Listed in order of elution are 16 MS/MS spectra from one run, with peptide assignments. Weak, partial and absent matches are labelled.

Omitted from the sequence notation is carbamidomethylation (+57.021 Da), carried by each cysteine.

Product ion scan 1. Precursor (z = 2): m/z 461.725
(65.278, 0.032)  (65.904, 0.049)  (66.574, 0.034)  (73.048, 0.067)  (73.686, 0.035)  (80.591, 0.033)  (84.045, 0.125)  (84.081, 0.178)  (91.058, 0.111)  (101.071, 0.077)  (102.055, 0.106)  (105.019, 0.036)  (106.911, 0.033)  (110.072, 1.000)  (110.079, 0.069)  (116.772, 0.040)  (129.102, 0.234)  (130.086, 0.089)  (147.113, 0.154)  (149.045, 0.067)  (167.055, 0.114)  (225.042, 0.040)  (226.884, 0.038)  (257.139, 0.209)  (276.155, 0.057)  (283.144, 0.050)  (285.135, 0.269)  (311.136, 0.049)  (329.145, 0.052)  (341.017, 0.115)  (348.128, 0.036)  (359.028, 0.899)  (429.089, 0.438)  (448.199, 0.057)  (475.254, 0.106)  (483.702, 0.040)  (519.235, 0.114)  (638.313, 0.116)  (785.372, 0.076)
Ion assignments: Imm-E-H2O (84.045), Imm-K-NH3 (84.081), Imm-Q (101.071), Imm-E (102.055), Imm-H (110.072), y1-H2O (129.102), y1-NH3 (130.086), y1 (147.113), a2 (257.139), y2 (276.155), b2 (285.135), internal AQE-H2O (311.136), internal AQE (329.145), b3 (448.199), y4 (475.254), b4 (519.235), y5 (638.313)
Sequence: HFYAQEK, 99%
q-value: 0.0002
Neutral mass: 921.435 Da
Stretches of unproven order: H1-F2

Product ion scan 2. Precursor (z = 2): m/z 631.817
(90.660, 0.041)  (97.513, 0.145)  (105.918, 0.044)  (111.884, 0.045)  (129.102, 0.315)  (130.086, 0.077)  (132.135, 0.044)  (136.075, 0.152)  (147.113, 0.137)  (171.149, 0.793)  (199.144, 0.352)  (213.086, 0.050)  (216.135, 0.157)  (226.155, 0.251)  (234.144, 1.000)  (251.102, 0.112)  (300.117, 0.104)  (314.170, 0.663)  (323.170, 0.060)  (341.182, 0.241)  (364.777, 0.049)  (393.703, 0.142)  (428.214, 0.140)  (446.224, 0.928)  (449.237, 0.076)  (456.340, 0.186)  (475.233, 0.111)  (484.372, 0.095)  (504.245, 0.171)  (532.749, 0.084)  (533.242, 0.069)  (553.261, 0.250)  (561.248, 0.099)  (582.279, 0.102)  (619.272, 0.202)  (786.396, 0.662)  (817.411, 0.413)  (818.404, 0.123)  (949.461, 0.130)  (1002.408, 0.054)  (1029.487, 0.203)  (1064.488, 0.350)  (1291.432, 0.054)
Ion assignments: y1-H2O (129.102), y1-NH3 (130.086), Imm-Y (136.075), y1 (147.113), a2 (171.149), b2 (199.144), internal DP (213.086), y2-H2O (216.135), internal PK (226.155), y2 (234.144), internal PDS (300.117), b3 (314.170), internal PKD (341.182), y7^2 (393.703), y4-H2O (428.214), y4 (446.224), y8^2 (475.233), internal DYPK (504.245), y9^2 (532.749), internal PKDPD (553.261), y5 (561.248), y10^2 (582.279), y7 (786.396), b7 (817.411), y8 (949.461), b9 (1029.487), y9 (1064.488)
Sequence: VVDYPKDPDSK, 99%
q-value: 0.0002
Neutral mass: 1261.619 Da
Stretches of unproven order: P5-K6, P8-D9

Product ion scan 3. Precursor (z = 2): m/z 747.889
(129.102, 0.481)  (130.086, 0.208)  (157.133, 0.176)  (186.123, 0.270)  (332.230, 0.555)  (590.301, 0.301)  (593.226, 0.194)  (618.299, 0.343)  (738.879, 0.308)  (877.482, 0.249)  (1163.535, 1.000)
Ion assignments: y1-H2O (129.102), y1-NH3 (130.086), internal GK (186.123), y3 (332.230), a5 (590.301), b5 (618.299), precursor-H2O^2 (738.879), y8 (877.482), b10 (1163.535)
Sequence: ERGQFPGYLDGKK, 60%
Neutral mass: 1493.763 Da

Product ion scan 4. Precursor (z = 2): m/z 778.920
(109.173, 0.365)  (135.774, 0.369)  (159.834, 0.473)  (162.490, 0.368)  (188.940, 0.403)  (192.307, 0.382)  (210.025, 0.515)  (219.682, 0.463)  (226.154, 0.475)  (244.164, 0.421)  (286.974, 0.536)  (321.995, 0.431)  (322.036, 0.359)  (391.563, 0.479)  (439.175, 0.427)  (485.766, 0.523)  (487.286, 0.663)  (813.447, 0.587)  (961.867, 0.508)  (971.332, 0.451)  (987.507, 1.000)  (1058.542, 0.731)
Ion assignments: y2-H2O (226.154), y2 (244.164), y9 (813.447), y11 (987.507), y12 (1058.542)
Sequence: LANSLASSPSGTAGVPK, 90%
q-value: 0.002
Neutral mass: 1555.825 Da
Stretches of unproven order: L1-L5, P9-V15, P16-K17

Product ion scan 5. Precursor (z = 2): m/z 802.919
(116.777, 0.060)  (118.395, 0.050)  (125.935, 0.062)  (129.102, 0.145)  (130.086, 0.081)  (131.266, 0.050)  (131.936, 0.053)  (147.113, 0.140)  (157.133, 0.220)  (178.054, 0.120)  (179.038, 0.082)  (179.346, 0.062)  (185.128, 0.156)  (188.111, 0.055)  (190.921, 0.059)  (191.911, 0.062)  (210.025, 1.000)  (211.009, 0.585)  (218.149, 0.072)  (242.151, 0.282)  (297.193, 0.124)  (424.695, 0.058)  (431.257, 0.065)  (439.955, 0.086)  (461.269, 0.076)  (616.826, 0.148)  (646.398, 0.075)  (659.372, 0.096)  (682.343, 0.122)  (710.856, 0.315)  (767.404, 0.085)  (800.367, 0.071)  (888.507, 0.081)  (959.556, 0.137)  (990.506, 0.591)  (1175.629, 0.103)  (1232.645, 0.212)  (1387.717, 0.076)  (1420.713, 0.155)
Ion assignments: y1-H2O (129.102), y1-NH3 (130.086), y1 (147.113), a2 (157.133), b2 (185.128), y2 (218.149), b3 (242.151), y5 (431.257), y13^2 (616.826), y7 (659.372), y14^2 (682.343), y15^2 (710.856), y16^2 (767.404), b9-H2O (800.367), y9 (888.507), y10 (959.556), y12 (1175.629), y13 (1232.645), y15 (1420.713)
Sequence: ALGMGSEATKVEAAAAK, 99%
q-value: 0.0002
Neutral mass: 1603.823 Da
Stretches of unproven order: S6-E7, T9-K10, V11-E12

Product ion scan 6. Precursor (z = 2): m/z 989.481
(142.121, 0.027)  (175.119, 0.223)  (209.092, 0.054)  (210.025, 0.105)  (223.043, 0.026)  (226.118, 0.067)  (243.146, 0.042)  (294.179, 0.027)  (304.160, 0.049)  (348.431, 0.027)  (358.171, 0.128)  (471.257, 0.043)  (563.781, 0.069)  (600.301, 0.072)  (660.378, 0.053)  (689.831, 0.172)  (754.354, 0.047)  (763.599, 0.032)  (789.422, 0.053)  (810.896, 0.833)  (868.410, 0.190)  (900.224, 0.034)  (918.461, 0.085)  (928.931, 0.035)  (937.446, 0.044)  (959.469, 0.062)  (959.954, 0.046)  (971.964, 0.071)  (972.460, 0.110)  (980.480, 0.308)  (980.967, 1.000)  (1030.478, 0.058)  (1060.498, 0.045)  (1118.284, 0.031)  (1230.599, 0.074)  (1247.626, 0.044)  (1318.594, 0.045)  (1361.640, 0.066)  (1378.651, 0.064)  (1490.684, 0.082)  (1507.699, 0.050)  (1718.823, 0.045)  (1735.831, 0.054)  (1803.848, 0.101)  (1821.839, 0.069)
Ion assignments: y1 (175.119), b2-NH3 (226.118), b2 (243.146), y2 (304.160), b3 (358.171), b4 (471.257), b5 (600.301), y5 (660.378), y11^2 (689.831), y12^2 (754.354), y6 (789.422), y13^2 (810.896), y14^2 (868.410), y7 (918.461), precursor-H2O^2 (980.480), precursor-NH3^2 (980.967), y8-NH3 (1030.478), b9 (1060.498), y10-NH3 (1230.599), y10 (1247.626), b11 (1318.594), y11-NH3 (1361.640), y11 (1378.651), y12-NH3 (1490.684), y12 (1507.699), y14-NH3 (1718.823), y14 (1735.831), b15 (1803.848)
Sequence: NKDIEMSIEEESLRER, 99%
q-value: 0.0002
Neutral mass: 1976.947 Da
Stretches of unproven order: N1-K2, S7-E9, S12-R14

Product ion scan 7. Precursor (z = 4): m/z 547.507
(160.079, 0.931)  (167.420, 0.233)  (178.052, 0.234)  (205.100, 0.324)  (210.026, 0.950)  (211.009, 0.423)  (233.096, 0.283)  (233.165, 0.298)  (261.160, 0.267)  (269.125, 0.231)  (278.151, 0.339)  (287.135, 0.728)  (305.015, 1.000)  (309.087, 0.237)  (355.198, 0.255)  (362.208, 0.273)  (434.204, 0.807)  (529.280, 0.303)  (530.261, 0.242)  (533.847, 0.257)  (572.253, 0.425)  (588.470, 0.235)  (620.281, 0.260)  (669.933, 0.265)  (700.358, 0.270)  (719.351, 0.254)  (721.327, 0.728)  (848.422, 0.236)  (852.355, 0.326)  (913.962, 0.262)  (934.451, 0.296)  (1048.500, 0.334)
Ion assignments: y3^2 (205.100), b2 (233.096), y2 (278.151), y4 (572.253), y5 (700.358), b7 (852.355), y7 (934.451), y8 (1048.500)
Sequence: MTYREGNVSTNSFKYMMK, 90%
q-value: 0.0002
Neutral mass: 2185.999 Da
Stretches of unproven order: M1-T2, Y3-N7, V8-T10, S12-F13, M17-K18

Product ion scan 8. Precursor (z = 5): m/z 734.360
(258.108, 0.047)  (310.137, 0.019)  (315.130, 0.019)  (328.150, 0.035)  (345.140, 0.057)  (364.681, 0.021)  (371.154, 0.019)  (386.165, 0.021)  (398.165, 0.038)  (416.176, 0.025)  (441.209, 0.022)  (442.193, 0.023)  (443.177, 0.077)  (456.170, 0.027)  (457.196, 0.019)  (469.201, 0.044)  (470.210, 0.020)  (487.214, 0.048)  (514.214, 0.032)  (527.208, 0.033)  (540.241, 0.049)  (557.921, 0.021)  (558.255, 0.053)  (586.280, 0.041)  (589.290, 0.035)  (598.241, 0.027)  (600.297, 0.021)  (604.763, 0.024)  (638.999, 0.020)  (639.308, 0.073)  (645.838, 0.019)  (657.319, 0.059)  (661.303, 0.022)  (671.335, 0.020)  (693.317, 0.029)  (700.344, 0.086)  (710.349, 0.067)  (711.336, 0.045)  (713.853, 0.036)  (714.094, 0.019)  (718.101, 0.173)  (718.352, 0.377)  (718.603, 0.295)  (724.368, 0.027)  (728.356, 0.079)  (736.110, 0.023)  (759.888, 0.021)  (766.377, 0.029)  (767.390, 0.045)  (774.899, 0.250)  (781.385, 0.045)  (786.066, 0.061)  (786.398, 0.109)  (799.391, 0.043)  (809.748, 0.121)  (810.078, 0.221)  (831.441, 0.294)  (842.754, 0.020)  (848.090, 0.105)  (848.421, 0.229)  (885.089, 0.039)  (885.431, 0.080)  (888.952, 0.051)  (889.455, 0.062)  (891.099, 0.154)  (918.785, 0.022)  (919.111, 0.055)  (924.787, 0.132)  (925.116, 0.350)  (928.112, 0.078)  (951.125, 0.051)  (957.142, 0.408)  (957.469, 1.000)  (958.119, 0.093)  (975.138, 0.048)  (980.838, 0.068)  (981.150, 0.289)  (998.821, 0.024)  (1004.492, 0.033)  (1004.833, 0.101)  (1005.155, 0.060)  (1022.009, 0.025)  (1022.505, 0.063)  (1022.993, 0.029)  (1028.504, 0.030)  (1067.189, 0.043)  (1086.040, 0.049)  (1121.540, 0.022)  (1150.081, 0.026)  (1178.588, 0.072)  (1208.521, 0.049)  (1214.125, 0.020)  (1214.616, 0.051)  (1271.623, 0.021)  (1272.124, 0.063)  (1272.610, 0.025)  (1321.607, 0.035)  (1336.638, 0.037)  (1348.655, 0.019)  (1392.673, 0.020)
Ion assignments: internal ADA (258.108), internal PTE-H2O (310.137), internal GADA (315.130), internal PTE (328.150), internal TGAD (345.140), internal PTED (443.177), internal PTEDA (514.214), b6 (586.280), b7-H2O (639.308), b7 (657.319), y5 (700.344), b8-H2O (710.349), b8-NH3 (711.336), y18^3 (724.368), b8 (728.356), y13-NH3^2 (766.377), y13^2 (774.899), b9-H2O (781.385), y21^3 (786.066), y21^3+i (786.398), b9 (799.391), y22^3 (809.748), y22^3+i (810.078), y14^2 (831.441), y23^3 (848.090), y23^3+i (848.421), y15^2 (888.952), y15^2+i (889.455), y24^3 (891.099), y25^3 (924.787), y25^3+i (925.116), y26^3 (957.142), y16^2 (957.469), y28^3 (1004.492), y28^3+i (1004.833), y17^2 (1022.009), y18^2 (1086.040), y20^2 (1150.081), y21^2 (1178.588), y22^2 (1214.125), y22^2+i (1214.616), y23^2 (1271.623), y23^2+i (1272.124)
Sequence: LQTGADAAAPTEDAGGAKEHDIPPRVLGNDYFQSR, 99%
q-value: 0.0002
Protein's organism: Trypanosoma cruzi
Neutral mass: 3666.764 Da
Stretches of unproven order: L1-D6, G16-A17, P23-D30, Y31-R35

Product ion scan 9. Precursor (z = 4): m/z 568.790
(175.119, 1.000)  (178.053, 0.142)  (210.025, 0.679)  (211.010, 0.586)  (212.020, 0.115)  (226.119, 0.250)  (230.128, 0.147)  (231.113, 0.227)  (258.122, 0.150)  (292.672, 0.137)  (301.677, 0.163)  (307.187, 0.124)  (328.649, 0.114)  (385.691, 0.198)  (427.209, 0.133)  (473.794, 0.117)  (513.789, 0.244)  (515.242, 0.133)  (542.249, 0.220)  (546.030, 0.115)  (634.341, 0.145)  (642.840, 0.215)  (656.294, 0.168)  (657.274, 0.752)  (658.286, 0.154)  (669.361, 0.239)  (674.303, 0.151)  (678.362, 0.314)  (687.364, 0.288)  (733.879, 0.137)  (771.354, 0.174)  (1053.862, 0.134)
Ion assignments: y1 (175.119), internal PQ (226.119), b2-H2O (258.122), y4-H2O^2 (292.672), y4^2 (301.677), b5-H2O^2 (328.649), y8^2 (513.789), b4-H2O (542.249), y10-H2O^2 (642.840), b5-H2O (656.294), b5-NH3 (657.274), b5 (674.303), y11-H2O^2 (678.362), y11^2 (687.364), b6 (771.354)
Sequence: QFFHNPQAFEVIPDRRDR, 90%
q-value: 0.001
Neutral mass: 2271.131 Da
Stretches of unproven order: Q1-N5, A8-E10, V11-D14, R15-D17

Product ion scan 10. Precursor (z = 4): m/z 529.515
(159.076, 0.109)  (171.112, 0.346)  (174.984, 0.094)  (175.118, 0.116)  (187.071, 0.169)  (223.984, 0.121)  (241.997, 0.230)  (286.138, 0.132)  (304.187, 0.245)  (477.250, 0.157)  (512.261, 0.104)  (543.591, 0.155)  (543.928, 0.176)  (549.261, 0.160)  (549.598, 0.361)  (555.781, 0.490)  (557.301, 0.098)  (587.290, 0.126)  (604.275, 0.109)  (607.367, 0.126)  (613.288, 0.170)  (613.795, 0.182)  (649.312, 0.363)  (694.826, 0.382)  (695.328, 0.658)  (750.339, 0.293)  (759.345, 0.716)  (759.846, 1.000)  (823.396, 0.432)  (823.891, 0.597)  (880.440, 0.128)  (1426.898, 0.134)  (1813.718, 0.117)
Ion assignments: internal SA (159.076), b2 (171.112), y1 (175.118), internal DA (187.071), b3 (286.138), y4^2 (304.187), y3-NH3 (477.250), y8^2 (512.261), y13^3 (549.261), y9^2 (555.781), y4 (607.367), y10^2 (613.288), y10^2+i (613.795), y11^2 (694.826), y12-H2O^2 (750.339), y12^2 (759.345), y12^2+i (759.846), y13^2 (823.396), y13^2+i (823.891)
Sequence: GIDALKEYDSATEDIYRR, 99%
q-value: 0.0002
Neutral mass: 2114.031 Da
Stretches of unproven order: G1-I2, A4-L5, A11-D14, I15-R17

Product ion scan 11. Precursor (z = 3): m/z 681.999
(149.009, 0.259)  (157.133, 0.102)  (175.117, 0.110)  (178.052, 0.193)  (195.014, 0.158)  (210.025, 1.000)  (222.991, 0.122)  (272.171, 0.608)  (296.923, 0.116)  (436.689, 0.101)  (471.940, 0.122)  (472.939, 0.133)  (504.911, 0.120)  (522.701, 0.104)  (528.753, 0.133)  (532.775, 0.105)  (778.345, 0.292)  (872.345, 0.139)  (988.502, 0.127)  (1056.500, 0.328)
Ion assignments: a2 (157.133), y1 (175.117), y2 (272.171), b8^2 (528.753), y6 (778.345), y8 (988.502), b8 (1056.500)
Sequence: AIHRYNWDPLPMYDPR, 90%
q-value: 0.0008
Neutral mass: 2042.975 Da
Stretches of unproven order: A1-D8, P9-L10, P11-D14

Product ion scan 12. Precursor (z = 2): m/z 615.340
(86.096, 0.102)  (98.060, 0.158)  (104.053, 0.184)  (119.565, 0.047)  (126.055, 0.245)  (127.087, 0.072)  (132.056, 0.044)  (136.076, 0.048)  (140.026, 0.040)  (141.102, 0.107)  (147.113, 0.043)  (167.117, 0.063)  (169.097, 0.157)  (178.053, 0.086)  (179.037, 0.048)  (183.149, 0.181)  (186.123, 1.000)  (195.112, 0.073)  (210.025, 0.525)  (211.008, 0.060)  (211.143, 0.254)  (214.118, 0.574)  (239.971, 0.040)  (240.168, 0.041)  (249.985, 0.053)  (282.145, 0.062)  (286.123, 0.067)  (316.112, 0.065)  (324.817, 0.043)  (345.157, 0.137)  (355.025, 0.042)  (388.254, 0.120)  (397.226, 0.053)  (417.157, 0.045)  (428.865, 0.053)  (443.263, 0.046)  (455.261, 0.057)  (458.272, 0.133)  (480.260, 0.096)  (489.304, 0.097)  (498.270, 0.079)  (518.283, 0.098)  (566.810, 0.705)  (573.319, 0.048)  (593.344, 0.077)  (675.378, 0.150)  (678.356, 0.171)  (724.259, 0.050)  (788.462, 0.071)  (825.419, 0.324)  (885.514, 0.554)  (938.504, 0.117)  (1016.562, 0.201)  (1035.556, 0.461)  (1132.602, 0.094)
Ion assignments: Imm-L/I (86.096), Imm-M (104.053), y1 (147.113), a2 (186.123), b2 (214.118), b3 (345.157), y3 (388.254), y7^2 (443.263), y4 (489.304), internal PLWT (498.270), y5 (675.378), y6 (788.462), y7 (885.514), y8 (1016.562)
Sequence: NVMPLWTLQK, 99%
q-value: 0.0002
Neutral mass: 1228.665 Da
Stretches of unproven order: N1-V2, L8-Q9

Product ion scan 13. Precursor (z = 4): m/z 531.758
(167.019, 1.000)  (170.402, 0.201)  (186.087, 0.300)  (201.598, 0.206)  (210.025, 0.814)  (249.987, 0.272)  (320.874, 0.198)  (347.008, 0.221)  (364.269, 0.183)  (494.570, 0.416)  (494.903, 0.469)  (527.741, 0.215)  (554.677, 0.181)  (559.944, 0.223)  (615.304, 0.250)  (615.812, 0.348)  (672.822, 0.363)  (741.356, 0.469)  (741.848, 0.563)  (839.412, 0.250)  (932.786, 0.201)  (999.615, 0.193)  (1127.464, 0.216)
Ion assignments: b2 (186.087), y12^3 (494.570), y12^3+i (494.903), y14^3 (559.944), y10^2 (615.304), y11^2 (672.822), y12^2 (741.356), y14^2 (839.412)
Sequence: GQFNPVHDFTYAMERGVR, 90%
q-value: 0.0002
Protein's organism: Trypanosoma cruzi
Neutral mass: 2123.003 Da
Stretches of unproven order: G1-Q2, F3-N4, P5-V6, F9-R18

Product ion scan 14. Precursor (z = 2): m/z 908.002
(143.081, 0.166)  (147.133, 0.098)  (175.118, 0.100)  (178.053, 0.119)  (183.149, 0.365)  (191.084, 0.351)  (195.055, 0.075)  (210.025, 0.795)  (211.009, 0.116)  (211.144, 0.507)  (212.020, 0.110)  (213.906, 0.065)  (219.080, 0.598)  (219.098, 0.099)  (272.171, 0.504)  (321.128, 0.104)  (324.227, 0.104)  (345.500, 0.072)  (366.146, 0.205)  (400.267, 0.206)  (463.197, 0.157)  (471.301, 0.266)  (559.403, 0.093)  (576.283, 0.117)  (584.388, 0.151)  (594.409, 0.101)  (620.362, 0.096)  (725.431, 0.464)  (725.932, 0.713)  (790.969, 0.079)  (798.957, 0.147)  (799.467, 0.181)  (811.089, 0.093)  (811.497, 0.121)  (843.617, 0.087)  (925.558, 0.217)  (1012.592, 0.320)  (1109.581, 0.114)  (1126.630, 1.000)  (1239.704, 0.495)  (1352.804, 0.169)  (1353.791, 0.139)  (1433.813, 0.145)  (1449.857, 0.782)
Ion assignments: y1 (175.118), internal PL-CO (183.149), a2 (191.084), internal PL (211.144), b2 (219.080), y2 (272.171), internal PLI (324.227), b3 (366.146), y3 (400.267), b4 (463.197), y4 (471.301), b5 (576.283), y5 (584.388), y11^2 (620.362), y13^2 (725.431), y13^2+i (725.932), y14^2 (798.957), y8 (925.558), y9 (1012.592), y10 (1126.630), y11 (1239.704), y12 (1352.804), y13 (1449.857)
Sequence: SMFPLINSNNLLAKPR, 99%
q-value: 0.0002
Neutral mass: 1813.989 Da
Stretches of unproven order: S1-M2, N9-L11

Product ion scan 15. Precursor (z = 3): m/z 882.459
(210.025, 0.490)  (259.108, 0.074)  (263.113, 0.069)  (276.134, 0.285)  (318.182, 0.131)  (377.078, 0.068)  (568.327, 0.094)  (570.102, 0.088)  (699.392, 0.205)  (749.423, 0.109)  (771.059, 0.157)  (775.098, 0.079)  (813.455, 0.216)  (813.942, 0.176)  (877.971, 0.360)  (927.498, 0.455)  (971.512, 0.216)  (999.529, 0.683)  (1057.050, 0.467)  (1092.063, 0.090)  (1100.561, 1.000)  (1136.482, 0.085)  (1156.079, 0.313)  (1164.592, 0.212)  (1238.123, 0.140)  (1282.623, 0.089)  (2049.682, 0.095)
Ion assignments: internal FQ (276.134), b3 (318.182), y11^2 (699.392), y13^2 (813.455), y14^2 (877.971), y15^2 (927.498), y17^2 (999.529), y18^2 (1057.050), y19-NH3^2 (1092.063), y19^2 (1100.561), y20-NH3^2 (1156.079), y20^2 (1164.592), y21^2 (1238.123)
Sequence: VAFQSDGSVEEVPLANIMIWQRR, 90%
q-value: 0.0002
Neutral mass: 2644.355 Da
Stretches of unproven order: V1-A2, G7-S8, E11-V12, P13-R23

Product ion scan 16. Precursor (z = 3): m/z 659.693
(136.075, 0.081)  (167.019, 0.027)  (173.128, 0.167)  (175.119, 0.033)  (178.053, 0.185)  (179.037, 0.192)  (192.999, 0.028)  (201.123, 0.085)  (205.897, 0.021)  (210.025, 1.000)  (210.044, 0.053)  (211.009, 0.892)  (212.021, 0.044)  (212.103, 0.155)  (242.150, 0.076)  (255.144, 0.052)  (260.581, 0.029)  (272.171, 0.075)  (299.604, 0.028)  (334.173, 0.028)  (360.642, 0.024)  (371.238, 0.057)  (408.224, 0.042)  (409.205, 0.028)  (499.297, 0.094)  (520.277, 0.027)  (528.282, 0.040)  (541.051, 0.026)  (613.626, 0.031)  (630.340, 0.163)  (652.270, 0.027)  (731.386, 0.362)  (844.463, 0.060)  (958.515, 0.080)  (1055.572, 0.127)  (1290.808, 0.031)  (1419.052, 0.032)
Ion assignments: Imm-Y (136.075), a2 (173.128), y1 (175.119), b2 (201.123), y2-NH3 (255.144), y2 (272.171), internal LGY (334.173), y3 (371.238), y4 (499.297), y9^2 (528.282), y5 (630.340), y6 (731.386), y7 (844.463), y8 (958.515), y9 (1055.572)
Sequence: TVIQLGYFPNITMQVPR, 99%
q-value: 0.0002
Neutral mass: 1976.057 Da
Stretches of unproven order: T1-V2, I3-F8

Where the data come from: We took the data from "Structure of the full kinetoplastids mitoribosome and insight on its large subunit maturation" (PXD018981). Organisms in this study: Leishmania tarentolae and Trypanosoma cruzi cruzi. Protein digestion was performed with trypsin. Data were collected on Q Exactive.